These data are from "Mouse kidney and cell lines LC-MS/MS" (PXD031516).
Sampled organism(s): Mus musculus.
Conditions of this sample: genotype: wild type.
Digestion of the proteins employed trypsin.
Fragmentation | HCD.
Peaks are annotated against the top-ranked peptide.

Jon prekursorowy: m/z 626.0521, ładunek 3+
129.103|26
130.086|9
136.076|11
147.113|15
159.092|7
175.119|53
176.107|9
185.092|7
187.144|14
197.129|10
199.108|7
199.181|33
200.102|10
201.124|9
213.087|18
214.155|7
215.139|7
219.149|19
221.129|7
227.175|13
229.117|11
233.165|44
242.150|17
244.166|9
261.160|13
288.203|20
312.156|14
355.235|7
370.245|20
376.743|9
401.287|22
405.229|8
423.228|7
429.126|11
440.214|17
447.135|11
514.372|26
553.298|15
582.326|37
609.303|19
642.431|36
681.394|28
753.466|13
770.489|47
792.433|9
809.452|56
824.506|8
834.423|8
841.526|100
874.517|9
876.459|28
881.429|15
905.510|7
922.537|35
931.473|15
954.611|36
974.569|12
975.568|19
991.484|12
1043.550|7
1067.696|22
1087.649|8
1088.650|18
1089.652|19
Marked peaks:
y_1 +R: 175.12
y_2 +L: 288.20
y_3 +L: 401.29
y_4 +L: 514.37
y_5 +Q: 642.43
y_6 +Q: 770.49
y_7 +A: 841.53
y_8 +L: 954.61
y_9 +L: 1067.70
b_3 +KQL: 370.25
b_5 +PD: 582.33
b_6 +V: 681.39
b_7 +Q: 809.45
b_7^2+: 405.23
b_8 +L: 922.54
y_6-NH3: 753.47
y_7-NH3: 824.51
b_7-NH3: 792.43
b_8-NH3: 905.51
b_10-H2O: 1088.65
int. PD-CO: 185.09
int. LL-CO: 199.18
int. AQ: 200.10
int. PD: 213.09
int. QL-CO: 214.16
int. LL: 227.18
int. QL: 242.15
int. PDV: 312.16
int. QLL: 355.24
int. PDVQ: 440.21
int. PDVQL: 553.30
b_10-H2O M+1: 1089.65
Candidates:
#1 KQLPDVQLLAQQLLLR	99%
Molecular formula: C85H150N24O23 | Monoisotopic mass: 1875.1306 Da | Precursor mass error: +2.1 ppm | Intensity explained: 65% | Backbone bonds with an ion: 12 of 15 | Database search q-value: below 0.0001 | Source protein: Prostaglandin G/H synthase 1 (Ptgs1, P22437) | Observed mass: 1875.134 Da | Order not fixed by the main ion series: K1-L3, P4-D5